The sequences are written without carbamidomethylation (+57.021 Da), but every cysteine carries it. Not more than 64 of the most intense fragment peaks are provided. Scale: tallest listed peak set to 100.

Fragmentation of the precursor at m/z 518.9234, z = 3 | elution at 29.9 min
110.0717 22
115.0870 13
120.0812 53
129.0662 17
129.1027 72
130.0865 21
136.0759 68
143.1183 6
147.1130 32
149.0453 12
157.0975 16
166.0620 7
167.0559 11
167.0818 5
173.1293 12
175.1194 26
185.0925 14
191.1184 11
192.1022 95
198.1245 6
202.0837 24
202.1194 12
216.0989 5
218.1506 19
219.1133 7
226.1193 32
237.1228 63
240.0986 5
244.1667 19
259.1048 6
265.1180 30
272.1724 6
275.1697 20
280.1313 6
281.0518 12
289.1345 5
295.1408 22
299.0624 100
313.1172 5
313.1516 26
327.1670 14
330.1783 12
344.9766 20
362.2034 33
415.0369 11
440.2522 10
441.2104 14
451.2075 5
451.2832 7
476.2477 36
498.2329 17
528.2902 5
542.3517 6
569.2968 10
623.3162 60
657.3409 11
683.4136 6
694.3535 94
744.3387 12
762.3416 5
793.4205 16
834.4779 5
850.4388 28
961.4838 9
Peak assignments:
y7: 694.3535
y1-18: 129.1027
imm(Y): 136.0759
a2: 237.1228
y6: 623.3162
imm(F): 120.0812
y5: 476.2477
y4: 362.2034
y1: 147.1130
b2: 265.1180
y9: 850.4388
int PSQ: 313.1516
int NS: 202.0837
int PSQ-18: 295.1408
y1-17: 130.0865
y3: 275.1697
y2: 218.1506
int PSQQG: 498.2329
int GA: 129.0662
int GV: 157.0975
y8: 793.4205
int PS: 185.0925
int PSQQ: 441.2104
b7-18: 744.3387
int AF-28: 191.1184
y10-17: 961.4838
int AF: 219.1133
int NSG: 259.1048
int PS-18: 167.0818
b7: 762.3416
int SQ: 216.0989
Match: YTPSQQGVAFNSGAK (prob. 99%)
Modifications: none | Formula: C68H103N19O23 | Precursor mass error: +0.6 ppm | Explained intensity: 61% | Bond coverage: 10 of 14 | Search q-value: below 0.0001 | Order taken from the database: Y1-T2, P3-Q6

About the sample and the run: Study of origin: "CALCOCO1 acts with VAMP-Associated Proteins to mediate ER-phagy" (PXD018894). Source species: Homo sapiens. Sample conditions: strain: Flp-In T-REx HEK293; material: cell lysate; genotype: stable expression of EGFP-CALCOCO1; treatment: bait: EGFP-CALCOCO1; extract: GFP immunoprecipitate. Peptides were produced with trypsin as the protease. Tandem mass spectra were obtained on Q Exactive by means of HCD fragmentation.